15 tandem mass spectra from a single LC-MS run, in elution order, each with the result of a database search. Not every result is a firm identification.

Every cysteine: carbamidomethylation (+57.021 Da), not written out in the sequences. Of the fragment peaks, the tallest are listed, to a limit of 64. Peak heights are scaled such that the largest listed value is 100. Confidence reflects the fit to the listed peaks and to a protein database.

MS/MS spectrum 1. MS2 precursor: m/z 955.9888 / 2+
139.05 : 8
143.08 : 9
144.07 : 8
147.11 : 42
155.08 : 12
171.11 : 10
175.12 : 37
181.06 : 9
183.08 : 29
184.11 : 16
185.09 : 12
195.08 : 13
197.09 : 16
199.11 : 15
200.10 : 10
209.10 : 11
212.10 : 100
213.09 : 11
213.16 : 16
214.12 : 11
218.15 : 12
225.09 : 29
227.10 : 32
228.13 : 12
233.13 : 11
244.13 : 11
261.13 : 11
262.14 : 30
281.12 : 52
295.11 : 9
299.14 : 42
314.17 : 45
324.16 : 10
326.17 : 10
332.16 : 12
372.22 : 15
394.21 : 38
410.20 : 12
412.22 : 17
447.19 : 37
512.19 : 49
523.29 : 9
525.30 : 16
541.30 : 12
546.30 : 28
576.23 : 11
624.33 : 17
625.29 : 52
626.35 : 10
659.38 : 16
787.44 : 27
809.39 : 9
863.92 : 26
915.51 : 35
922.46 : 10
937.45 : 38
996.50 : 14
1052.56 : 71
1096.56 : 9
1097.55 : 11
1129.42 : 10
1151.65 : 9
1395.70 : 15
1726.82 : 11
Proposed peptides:
1) LAPYADQ(deam)VHQQIGSNIR 95%
Share of listed intensity explained: 19%
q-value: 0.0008
From protein: Apolipoprotein A-IV (APOA4, A0A674GTH7)
Assignments:
y1	175.12
y5	546.30
y6	659.38
y7	787.44
y8	915.51
y9	1052.56
y12	1395.70
y15 2+	863.92

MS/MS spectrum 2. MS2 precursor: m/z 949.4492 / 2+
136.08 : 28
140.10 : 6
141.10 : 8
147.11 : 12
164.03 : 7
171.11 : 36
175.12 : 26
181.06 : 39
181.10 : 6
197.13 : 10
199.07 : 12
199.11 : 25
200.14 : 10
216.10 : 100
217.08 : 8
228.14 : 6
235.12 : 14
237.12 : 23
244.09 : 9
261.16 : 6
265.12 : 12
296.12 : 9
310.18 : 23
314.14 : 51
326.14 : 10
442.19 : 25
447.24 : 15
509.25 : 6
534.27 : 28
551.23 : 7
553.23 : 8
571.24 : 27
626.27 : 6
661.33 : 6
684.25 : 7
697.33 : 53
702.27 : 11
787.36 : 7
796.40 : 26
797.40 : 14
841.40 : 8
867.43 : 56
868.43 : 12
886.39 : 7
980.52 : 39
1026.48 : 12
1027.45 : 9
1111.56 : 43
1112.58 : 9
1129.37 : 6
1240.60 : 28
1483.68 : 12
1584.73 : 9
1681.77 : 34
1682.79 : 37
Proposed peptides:
1) SQPTDQEMLAVYSHYK picked at isotope +1 99%
Share of listed intensity explained: 66%
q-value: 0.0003
Assignments:
y1	147.11
y2	310.18
y3	447.24
y4	534.27
y5	697.33
y6	796.40
y7	867.43
y8	980.52
y9	1111.56
y10	1240.60
y12	1483.68
y13	1584.73
y14 2+	841.40
b2	216.10
b2-NH3	199.07
b3-NH3	296.12
internal AV	171.11
internal PT-H2O	181.10
internal PT	199.11
internal TD	217.08
internal DQ	244.09
internal PTD	314.14
internal QPTD	442.19
internal PTDQE	571.24
internal PTDQEM	702.27
imm(Y)	136.08

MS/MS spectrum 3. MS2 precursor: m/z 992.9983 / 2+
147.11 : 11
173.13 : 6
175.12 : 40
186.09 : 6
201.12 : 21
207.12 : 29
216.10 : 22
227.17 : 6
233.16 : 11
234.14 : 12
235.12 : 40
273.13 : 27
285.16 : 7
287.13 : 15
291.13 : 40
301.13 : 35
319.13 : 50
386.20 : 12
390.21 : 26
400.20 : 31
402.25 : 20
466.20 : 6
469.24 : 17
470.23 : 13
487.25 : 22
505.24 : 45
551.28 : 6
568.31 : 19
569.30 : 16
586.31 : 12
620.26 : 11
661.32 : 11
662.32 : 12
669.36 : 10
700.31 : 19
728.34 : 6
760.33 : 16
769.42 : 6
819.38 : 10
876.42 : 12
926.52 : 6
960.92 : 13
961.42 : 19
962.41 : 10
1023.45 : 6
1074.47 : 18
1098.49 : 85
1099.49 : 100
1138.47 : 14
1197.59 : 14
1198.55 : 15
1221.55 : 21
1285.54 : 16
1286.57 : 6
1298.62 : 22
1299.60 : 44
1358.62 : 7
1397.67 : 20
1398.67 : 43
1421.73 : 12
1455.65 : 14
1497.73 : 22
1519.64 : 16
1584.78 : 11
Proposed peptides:
1) NWVYSHDGVSLHELLSK picked at isotope +1 55%
Assignments:
y1	147.11
y2	234.14
y8	926.52
y13	1421.73
y14	1584.78
b2	301.13
b3	400.20
b14 2+	819.38
a2	273.13

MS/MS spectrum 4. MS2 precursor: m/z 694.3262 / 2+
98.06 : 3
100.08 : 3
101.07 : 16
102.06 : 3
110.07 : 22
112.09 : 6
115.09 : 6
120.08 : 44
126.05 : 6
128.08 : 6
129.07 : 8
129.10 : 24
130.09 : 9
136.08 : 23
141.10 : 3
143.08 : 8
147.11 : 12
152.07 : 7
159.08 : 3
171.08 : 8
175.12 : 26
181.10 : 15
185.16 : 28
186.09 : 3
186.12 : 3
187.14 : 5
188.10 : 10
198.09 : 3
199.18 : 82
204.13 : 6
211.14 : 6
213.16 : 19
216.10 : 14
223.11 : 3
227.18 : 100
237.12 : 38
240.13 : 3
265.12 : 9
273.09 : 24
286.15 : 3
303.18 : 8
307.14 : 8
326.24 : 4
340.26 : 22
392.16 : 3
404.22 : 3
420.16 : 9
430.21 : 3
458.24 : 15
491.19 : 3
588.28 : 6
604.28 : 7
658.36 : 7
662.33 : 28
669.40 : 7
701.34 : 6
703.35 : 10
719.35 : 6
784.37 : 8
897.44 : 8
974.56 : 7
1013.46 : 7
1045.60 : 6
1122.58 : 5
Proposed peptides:
1) (fo)-PM(ox)FAIYTNVCK 65%
Assignments:
y1	147.11
y2	307.14
y6	784.37
b1	126.05
b2	273.09
b3	420.16
b4	491.19
b5	604.28
y1-H2O	129.10
y1-NH3	130.09
b6-CH4SO	703.35
a1	98.06
a3	392.16
prec-CH4SO 2+	662.33
imm(F)	120.08
imm(Y)	136.08

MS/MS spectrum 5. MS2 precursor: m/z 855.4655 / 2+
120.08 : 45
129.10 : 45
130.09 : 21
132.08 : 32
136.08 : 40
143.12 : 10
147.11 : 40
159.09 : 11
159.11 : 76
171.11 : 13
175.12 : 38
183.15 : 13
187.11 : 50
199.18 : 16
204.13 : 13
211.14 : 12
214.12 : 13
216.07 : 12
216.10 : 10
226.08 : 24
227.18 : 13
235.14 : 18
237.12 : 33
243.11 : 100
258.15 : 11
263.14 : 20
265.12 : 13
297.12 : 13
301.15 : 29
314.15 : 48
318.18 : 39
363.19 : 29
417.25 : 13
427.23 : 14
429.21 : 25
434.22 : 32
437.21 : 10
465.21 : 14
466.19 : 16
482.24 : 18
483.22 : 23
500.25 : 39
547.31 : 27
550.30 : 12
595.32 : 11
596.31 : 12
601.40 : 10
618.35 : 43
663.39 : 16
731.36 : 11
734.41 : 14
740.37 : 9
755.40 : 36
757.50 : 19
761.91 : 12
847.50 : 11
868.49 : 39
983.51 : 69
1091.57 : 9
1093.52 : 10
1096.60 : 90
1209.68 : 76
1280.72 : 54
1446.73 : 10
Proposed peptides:
1) SVNQALLDLHALASEK picked at isotope +1 99%
Share of listed intensity explained: 66%
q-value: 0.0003
From protein: Ferritin (LOC121468831, A0A674HIA4)
Assignments:
y1	147.11
y3	363.19
y4	434.22
y5	547.31
y6	618.35
y7	755.40
y8	868.49
y9	983.51
y10	1096.60
y11	1209.68
y12	1280.72
y14 2+	761.91
b2	187.11
b3	301.15
b4	429.21
b5	500.25
y1-H2O	129.10
y1-NH3	130.09
y2-H2O	258.15
b5-H2O	482.24
b5-NH3	483.22
b6-H2O	595.32
b6-NH3	596.31
a2	159.11
internal LL-CO	199.18
internal VN	214.12
internal LL	227.18
internal NQ	243.11
internal NQA	314.15
internal NQAL	427.23
internal DLHA	437.21

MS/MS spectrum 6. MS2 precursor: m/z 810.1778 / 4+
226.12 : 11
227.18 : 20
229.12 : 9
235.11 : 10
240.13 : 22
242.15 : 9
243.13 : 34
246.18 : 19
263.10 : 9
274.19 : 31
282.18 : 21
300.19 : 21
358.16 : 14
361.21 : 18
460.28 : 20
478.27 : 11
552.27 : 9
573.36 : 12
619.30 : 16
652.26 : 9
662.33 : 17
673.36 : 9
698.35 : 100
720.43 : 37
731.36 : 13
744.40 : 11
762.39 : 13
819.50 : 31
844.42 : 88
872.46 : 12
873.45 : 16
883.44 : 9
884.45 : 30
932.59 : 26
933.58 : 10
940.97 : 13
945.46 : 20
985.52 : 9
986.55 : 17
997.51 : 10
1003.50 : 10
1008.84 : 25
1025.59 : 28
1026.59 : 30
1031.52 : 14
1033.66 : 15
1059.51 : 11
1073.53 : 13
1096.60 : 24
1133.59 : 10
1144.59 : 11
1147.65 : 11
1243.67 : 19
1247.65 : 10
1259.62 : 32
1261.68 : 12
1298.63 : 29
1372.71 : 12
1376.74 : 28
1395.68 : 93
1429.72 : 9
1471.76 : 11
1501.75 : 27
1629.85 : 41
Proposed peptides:
1) VISLSDRPLDFLDLEKPPQQTPQSEEVR picked at isotope +1 99%
Share of listed intensity explained: 49%
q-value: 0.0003
From protein: Mitochondrial fission factor (MFF, H0ZD07)
Assignments:
y2	274.19
y5	619.30
y7	844.42
y8	945.46
y9	1073.53
y11	1298.63
y12	1395.68
y12 2+	698.35
y13 2+	762.39
y15 2+	883.44
y16 2+	940.97
y17 2+	997.51
y26 3+	1008.84
b3	300.19
b10	1096.60
b11	1243.67
b13	1471.76
b23 3+	873.45
b3-H2O	282.18
internal PQ	226.12
internal LD	229.12
internal DF-CO	235.11
internal LE	243.13
internal DF	263.10
internal DLE	358.16

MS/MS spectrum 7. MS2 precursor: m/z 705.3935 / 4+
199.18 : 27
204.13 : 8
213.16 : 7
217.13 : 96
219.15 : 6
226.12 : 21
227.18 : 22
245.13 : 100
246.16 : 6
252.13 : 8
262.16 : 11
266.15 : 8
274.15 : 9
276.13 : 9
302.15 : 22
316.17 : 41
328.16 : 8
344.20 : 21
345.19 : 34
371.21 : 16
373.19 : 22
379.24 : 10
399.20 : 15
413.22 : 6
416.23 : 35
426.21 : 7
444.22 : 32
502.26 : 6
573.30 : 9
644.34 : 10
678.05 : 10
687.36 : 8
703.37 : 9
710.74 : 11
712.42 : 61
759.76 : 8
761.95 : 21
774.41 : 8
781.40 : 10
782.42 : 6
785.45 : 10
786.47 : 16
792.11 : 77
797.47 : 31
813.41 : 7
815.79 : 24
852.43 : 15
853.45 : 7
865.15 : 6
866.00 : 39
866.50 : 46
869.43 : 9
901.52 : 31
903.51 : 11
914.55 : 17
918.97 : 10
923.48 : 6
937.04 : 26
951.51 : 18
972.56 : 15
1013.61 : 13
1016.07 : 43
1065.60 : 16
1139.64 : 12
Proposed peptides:
1) AGPFAPFVSAAAHAVPGPLRPLAPAAAHR picked at isotope +1 99%
Share of listed intensity explained: 57%
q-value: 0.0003
Assignments:
y9	903.51
y14 2+	712.42
y15 2+	761.95
y16 2+	797.47
y17 2+	866.00
y18 2+	901.52
y19 2+	937.04
y20 2+	972.56
y21 2+	1016.07
y22 2+	1065.60
y22 3+	710.74
y23 3+	759.76
y24 3+	792.11
y25 3+	815.79
b3	226.12
b4	373.19
b5	444.22
b5-H2O	426.21
a4	345.19
a5	416.23
internal PGP	252.13
internal GPF	302.15
internal PFA	316.17
internal PFV	344.20
internal PLAP	379.24
internal PFAP	413.22
internal PFVSA	502.26
internal PFVSAA	573.30
y17 2+ iso1	866.50

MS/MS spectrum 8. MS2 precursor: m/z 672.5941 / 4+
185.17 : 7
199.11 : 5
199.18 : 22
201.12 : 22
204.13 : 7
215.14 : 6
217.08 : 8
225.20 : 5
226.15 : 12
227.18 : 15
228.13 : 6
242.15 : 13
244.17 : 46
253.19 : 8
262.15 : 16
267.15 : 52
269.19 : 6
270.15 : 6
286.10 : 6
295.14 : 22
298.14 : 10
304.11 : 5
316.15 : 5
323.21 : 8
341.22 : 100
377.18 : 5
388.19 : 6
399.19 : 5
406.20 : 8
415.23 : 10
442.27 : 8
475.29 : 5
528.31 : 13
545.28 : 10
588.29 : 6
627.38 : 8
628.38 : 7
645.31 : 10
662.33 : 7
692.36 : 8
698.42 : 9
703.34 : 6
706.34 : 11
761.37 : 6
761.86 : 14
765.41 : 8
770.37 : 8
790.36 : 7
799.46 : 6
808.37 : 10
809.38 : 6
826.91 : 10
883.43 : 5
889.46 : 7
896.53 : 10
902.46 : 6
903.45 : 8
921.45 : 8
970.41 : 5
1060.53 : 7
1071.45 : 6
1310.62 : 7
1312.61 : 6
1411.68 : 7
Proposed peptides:
1) VTDSIEYLLLQTSYGTHHWTPPK picked at isotope +1 99%
Share of listed intensity explained: 59%
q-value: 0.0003
From protein: Bis(5'-nucleosyl)-tetraphosphatase [asymmetrical] (NUDT2, A0A674G7I2)
Assignments:
y2	244.17
y3	341.22
y4	442.27
y6	765.41
y7	902.46
y9	1060.53
y11	1310.62
y12	1411.68
y12 2+	706.34
y13 2+	770.37
y14 2+	826.91
b2	201.12
b3	316.15
b6	645.31
b7	808.37
b8	921.45
y2-H2O	226.15
y3-H2O	323.21
y13-H2O 2+	761.37
y13-NH3 2+	761.86
b3-H2O	298.14
b7-H2O	790.36
b8-H2O	903.45
internal TP	199.11
internal LL-CO	199.18
internal TD	217.08
internal LL	227.18
internal LQ	242.15
internal TDS-H2O	286.10
internal TDS	304.11
internal IEY	406.20

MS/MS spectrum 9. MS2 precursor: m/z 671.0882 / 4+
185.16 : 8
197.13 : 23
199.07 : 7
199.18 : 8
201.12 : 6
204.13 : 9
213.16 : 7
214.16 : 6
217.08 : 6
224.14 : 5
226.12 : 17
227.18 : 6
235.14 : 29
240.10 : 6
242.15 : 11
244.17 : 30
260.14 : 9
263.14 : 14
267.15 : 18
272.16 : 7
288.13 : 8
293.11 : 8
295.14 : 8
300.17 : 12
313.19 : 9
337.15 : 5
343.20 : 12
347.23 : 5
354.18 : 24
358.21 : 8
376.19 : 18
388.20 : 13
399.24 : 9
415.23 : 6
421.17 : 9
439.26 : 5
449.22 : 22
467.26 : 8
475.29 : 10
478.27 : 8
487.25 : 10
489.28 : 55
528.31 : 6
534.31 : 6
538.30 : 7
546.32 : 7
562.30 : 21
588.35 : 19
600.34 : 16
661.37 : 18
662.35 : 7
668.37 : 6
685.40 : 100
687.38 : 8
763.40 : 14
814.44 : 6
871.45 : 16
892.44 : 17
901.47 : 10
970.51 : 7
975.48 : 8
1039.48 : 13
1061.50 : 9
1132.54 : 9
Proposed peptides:
1) YVWLVYEQPQQLACSEPVLSNR picked at isotope +2 95%
Share of listed intensity explained: 64%
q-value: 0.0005
Assignments:
y3	376.19
y4	489.28
y5	588.35
y6	685.40
y6 2+	343.20
y7	814.44
y8	901.47
y9	1061.50
y10	1132.54
b2	263.14
b3	449.22
b4	562.30
b5	661.37
y6-NH3	668.37
a2	235.14
a4	534.31
internal LV-CO	185.16
internal PV	197.13
internal SE-H2O	199.07
internal LS	201.12
internal LV	213.16
internal QL-CO	214.16
internal SE	217.08
internal QP	226.12
internal QL	242.15
internal YE	293.11
internal WL	300.17
internal QLA	313.19
internal QPQ	354.18
internal VWL	399.24
internal YEQ	421.17
internal EPVL	439.26
internal PQQL	467.26
internal PQQLA	538.30

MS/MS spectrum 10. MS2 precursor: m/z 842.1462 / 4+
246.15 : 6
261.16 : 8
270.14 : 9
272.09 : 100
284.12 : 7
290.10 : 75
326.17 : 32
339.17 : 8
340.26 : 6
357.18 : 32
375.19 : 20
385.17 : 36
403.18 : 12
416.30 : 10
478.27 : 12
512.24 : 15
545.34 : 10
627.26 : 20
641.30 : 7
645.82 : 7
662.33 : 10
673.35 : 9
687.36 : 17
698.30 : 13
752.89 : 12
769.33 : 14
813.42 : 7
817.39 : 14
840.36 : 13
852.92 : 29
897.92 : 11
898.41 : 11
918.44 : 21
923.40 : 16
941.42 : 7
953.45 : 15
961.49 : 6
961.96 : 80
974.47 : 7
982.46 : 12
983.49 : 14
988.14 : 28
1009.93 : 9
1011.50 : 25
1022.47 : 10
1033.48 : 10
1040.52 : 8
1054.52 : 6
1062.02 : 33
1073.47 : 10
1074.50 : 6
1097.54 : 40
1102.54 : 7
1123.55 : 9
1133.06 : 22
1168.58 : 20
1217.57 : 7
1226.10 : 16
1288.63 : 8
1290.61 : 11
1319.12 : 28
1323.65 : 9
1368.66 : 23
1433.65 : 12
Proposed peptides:
1) SDSIPEVGEDAAATVSMAETLSEEERDELRK picked at isotope +1 99%
Share of listed intensity explained: 67%
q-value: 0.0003
From protein: Tumor protein D52 (H0ZN26)
Assignments:
y3	416.30
y4	545.34
y10	1290.61
y10 2+	645.82
y12 2+	752.89
y13 2+	817.39
y14 2+	852.92
y15 2+	918.44
y16 2+	961.96
y17 2+	1011.50
y18 2+	1062.02
y19 2+	1097.54
y20 2+	1133.06
y21 2+	1168.58
y22 2+	1226.10
y24 2+	1319.12
y25 2+	1368.66
y27 3+	988.14
b3	290.10
b4	403.18
y16-NH3 2+	953.45
y22-NH3 2+	1217.57
b3-H2O	272.09
b4-H2O	385.17
a4	375.19
internal PEV	326.17
internal PEVGE	512.24
internal PEVGED	627.26

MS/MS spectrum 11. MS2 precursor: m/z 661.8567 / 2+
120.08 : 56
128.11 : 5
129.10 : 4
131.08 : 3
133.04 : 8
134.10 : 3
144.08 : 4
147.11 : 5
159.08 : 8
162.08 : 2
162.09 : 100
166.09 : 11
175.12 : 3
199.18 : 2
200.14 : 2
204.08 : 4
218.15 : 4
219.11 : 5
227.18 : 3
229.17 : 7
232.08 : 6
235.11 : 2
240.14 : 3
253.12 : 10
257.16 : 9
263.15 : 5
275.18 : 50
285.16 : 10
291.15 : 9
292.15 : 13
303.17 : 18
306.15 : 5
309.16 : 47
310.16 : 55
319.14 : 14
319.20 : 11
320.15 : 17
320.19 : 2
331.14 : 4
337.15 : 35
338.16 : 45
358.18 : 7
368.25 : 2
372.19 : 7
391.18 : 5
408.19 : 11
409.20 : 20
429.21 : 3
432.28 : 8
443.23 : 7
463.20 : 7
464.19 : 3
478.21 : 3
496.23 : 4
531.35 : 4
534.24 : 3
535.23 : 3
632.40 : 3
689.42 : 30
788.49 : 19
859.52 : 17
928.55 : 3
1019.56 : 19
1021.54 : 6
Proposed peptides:
1) (carb)-FLCAVGTVLTAK 85%
Share of listed intensity explained: 25%
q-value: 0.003
From protein: Hemoglobin alpha, subunit A (HBAA, B5G3P7)
Assignments:
y1	147.11
y2	218.15
y3	319.20
y4	432.28
y5	531.35
y6	632.40
y7	689.42
y8	788.49
y9	859.52
y10	1019.56
b3	464.19
b4	535.23
y1-H2O	129.10
y2-H2O	200.14
internal CAV	331.14
imm(F)	120.08
imm(C(cam))	133.04

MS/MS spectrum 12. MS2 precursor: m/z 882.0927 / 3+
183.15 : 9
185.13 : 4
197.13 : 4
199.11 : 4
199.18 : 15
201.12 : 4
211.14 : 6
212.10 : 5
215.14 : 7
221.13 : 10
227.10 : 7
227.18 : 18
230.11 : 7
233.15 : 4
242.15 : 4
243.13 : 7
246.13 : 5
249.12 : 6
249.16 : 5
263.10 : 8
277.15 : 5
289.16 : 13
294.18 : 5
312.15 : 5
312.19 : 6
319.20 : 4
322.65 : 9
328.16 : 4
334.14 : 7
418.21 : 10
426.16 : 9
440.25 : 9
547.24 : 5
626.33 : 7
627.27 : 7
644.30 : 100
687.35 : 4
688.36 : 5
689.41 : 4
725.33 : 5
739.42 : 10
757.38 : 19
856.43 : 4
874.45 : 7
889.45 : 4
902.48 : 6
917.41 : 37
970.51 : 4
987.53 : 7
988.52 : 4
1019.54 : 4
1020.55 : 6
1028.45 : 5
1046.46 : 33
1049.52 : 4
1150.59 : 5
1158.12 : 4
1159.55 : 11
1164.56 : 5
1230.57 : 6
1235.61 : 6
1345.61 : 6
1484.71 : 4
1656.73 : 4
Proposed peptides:
1) FTPITQWLYFDALECLPEENR picked at isotope +2 99%
Share of listed intensity explained: 75%
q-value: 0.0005
From protein: E1 ubiquitin-activating enzyme (UBA1, A0A674H8E1)
Assignments:
y2	289.16
y3	418.21
y4	547.24
y5	644.30
y5 2+	322.65
y6	757.38
y7	917.41
y8	1046.46
y9	1159.55
y10	1230.57
y11	1345.61
b2	249.12
b6	688.36
b7	874.45
b8	987.53
b9	1150.59
y5-NH3	627.27
y8-H2O	1028.45
b3-H2O	328.16
b7-H2O	856.43
b8-NH3	970.51
a2	221.13
internal PI-CO	183.15
internal AL	185.13
internal IT-H2O	197.13
internal TP	199.11
internal PI	211.14
internal TQ-H2O	212.10
internal IT	215.14
internal PE	227.10
internal TQ	230.11
internal LE	243.13
internal LY-CO	249.16
internal FD	263.10
internal LY	277.15
internal TPI-H2O	294.18
internal TPI	312.19
internal FDA	334.14
internal YFD	426.16
internal PITQ	440.25

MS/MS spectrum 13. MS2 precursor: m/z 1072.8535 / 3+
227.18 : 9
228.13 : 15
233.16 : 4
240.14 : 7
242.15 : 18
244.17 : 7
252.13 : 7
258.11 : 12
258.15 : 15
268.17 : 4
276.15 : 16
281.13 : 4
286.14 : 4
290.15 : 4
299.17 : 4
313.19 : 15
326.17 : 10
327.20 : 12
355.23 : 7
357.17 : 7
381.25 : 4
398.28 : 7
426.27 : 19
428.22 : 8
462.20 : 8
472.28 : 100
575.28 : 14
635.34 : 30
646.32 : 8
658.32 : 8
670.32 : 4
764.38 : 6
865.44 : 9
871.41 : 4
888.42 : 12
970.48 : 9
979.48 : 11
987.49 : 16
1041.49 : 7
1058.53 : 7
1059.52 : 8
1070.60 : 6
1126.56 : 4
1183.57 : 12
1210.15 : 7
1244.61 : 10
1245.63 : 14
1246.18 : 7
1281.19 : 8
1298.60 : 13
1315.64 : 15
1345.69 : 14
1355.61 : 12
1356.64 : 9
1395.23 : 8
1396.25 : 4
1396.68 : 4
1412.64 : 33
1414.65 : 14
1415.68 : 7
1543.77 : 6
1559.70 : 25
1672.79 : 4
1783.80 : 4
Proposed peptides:
1) AFAGDIANQVAADAVQIFGGN(deam)GFNTEYPVEK picked at isotope +2 90%
Share of listed intensity explained: 66%
From protein: Geranylgeranyl transferase type-2 subunit beta (RABGGTB, H0ZJL8)
Assignments:
y2	276.15
y4	472.28
y5	635.34
y6	764.38
y7	865.44
y8	979.48
y9	1126.56
y10	1183.57
y11	1298.60
y12	1355.61
y13	1412.64
y14	1559.70
y15	1672.79
b3	290.15
b5	462.20
b6	575.28
b7	646.32
b9	888.42
b10	987.49
b11	1058.53
b13	1244.61
b14	1315.64
y2-H2O	258.15
y16-NH3	1783.80
b9-NH3	871.41
b10-NH3	970.48
b11-NH3	1041.49
b15-H2O	1396.68
internal QV	228.13
internal QI	242.15
internal AAD	258.11
internal GDI	286.14
internal IAN	299.17
internal PVE	326.17

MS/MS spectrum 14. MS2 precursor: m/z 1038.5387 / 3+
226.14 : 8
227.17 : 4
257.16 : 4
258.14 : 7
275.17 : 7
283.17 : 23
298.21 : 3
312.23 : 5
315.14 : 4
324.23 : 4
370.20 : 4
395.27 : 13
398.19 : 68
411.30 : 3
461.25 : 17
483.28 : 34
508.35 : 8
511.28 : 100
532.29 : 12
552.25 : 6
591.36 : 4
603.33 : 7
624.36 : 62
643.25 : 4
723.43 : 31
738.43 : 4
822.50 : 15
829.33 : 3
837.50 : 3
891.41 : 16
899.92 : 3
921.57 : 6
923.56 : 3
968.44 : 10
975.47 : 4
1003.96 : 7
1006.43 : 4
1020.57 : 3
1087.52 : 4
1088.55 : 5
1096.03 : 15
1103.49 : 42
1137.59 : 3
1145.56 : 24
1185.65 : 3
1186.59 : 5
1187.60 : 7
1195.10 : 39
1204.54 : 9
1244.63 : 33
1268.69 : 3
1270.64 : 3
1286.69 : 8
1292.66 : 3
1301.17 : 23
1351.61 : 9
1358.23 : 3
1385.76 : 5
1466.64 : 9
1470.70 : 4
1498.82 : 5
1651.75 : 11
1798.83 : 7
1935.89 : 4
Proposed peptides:
1) LLGDILVVVLAAHFGKDFTPDCQAAWQK picked at isotope +1 90%
Share of listed intensity explained: 44%
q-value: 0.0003
Assignments:
y2	275.17
y3	461.25
y4	532.29
y5	603.33
y7	891.41
y8	1006.43
y9	1103.49
y9 2+	552.25
y10	1204.54
y11	1351.61
y12	1466.64
y14	1651.75
y15	1798.83
y15 2+	899.92
y16	1935.89
y16 2+	968.44
y17 2+	1003.96
y19 2+	1096.03
y20 2+	1145.56
y21 2+	1195.10
y22 2+	1244.63
y23 2+	1301.17
b2	227.17
y2-H2O	257.16
y2-NH3	258.14
y19-NH3 2+	1087.52
y23-NH3 2+	1292.66
internal VVV	298.21
internal LVV	312.23
internal WQ	315.14
internal LVVV	411.30
internal PDCQAA	643.25

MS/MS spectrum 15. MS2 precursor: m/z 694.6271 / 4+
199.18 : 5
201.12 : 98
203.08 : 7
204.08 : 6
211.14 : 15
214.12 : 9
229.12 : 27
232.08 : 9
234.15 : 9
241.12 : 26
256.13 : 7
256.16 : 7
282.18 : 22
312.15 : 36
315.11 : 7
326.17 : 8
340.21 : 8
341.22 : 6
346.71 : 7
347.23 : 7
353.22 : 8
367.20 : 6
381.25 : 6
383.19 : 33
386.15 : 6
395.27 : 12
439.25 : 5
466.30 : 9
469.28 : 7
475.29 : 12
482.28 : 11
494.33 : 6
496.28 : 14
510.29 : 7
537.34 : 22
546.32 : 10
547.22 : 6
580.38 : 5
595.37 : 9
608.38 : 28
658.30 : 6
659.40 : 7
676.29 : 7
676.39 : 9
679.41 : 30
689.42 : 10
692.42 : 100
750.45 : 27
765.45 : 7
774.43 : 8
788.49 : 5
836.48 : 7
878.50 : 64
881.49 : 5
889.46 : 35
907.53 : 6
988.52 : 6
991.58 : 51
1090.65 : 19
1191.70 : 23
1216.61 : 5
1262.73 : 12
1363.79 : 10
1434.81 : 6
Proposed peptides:
1) DLPLALAAAAAMACATATVLWPLGHLR picked at isotope +1 99%
Share of listed intensity explained: 59%
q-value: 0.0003
From protein: MARVEL domain-containing protein (A0A674HTX3)
Assignments:
y4	482.28
y5	595.37
y6	692.42
y6 2+	346.71
y7	878.50
y8	991.58
y9	1090.65
y10	1191.70
y11	1262.73
y12	1363.79
y13	1434.81
b2	229.12
b3	326.17
b4	439.25
b5	510.29
b8	765.45
b9	836.48
b10	907.53
a2	201.12
internal AM	203.08
internal AC-CO	204.08
internal LP	211.14
internal AAA	214.12
internal AC	232.08
internal ALA	256.16
internal PLA	282.18
internal LPLA	395.27
internal PLALA	466.30
internal PLALAA	537.34

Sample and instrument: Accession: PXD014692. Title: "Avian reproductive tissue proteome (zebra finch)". organism=Taeniopygia guttata. Recorded for this sample: run type: fraction series; extract: RIPA buffer protein extract, SDS-PAGE in-gel tryptic digest. For digestion, trypsin was used. MS2 spectra: HCD, acquired on Q Exactive.